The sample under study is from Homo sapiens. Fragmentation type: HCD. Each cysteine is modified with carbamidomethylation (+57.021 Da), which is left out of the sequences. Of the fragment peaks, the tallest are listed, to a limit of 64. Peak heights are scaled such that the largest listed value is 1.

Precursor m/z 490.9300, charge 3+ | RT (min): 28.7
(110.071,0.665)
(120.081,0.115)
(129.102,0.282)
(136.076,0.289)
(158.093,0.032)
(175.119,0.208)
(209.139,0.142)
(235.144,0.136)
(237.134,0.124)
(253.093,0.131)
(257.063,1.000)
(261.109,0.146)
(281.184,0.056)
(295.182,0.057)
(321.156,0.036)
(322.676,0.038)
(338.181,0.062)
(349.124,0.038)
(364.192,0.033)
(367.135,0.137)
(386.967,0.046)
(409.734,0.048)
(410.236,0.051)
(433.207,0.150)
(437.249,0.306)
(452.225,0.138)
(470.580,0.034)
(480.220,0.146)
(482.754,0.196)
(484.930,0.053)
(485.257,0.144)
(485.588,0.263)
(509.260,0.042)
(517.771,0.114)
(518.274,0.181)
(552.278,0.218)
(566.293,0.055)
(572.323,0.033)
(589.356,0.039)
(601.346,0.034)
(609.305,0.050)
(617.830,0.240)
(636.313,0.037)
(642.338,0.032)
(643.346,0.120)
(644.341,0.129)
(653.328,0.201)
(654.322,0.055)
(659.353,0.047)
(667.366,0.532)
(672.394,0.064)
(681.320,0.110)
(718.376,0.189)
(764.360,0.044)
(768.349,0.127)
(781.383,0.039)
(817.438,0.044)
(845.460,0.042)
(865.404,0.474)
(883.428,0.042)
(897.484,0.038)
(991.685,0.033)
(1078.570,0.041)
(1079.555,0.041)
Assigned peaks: 175.119 y1 | 338.181 y2 | 437.249 y3 | 552.278 y4 | 653.328 y5 | 781.383 y6 | 617.830 y10++ | 667.366 y11++ | 237.134 b2 | 589.356 b5 | 295.182 b5++ | 409.734 b7++ | 517.771 b9++ | 158.093 y1-NH3 | 321.156 y2-NH3 | 764.360 y6-NH3 | 865.404 y7-NH3 | 433.207 y7-NH3++ | 672.394 b6-H2O | 509.260 b9-NH3++ | 209.139 a2 | 484.930 precursor-H2O+++ | 485.257 precursor-NH3+++ | 110.071 imm H | 136.076 imm Y | 410.236 b7++ isotope
What it could be:
1. HVRPVTQTDVYR, 0.99
Formula: C64H103N21O19; Monoisotopic mass: 1469.7739 Da; Precursor error: -3.9 ppm; Backbone bonds with an ion: 9 of 11; Protein: Rho-associated protein kinase 2 (ROCK2, O75116); Observed mass: 1469.768 Da